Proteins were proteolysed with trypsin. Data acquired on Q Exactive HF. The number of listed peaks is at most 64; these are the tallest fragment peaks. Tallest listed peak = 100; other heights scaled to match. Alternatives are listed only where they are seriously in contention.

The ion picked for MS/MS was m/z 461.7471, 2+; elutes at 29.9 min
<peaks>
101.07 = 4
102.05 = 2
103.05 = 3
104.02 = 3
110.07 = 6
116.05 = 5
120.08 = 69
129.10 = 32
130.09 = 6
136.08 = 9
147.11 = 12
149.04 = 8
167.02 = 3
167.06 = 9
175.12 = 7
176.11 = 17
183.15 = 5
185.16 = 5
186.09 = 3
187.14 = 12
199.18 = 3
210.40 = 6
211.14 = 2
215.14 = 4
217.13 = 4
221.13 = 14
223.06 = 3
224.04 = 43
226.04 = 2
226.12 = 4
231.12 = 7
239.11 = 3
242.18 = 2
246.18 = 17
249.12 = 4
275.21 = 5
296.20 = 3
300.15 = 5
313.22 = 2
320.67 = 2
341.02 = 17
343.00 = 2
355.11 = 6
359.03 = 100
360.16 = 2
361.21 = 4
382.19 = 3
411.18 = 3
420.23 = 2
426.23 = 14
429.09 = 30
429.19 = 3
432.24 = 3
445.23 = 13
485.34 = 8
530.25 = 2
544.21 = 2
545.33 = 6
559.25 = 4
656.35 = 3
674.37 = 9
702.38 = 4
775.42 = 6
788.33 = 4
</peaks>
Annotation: y1 +K = 147.11 | y2 +V = 246.18 | y3 +D = 361.21 | y4 +A = 432.24 | y5 +L = 545.33 | y6 +E = 674.37 | y7 +T = 775.42 | b2 +FT = 249.12 | y1-H2O = 129.10 | y1-NH3 = 130.09 | y6-H2O = 656.35 | b2-H2O = 231.12 | b3-H2O = 360.16 | a2 = 221.13 | int LAD = 300.15 | int ELAD = 429.19 | immonium E = 102.05 | immonium F = 120.08
Top candidate: FTELADVK
Estimated probability: 99%
Modifications: none
Monoisotopic mass: 921.4807 Da
Cleavages seen: 7 of 7
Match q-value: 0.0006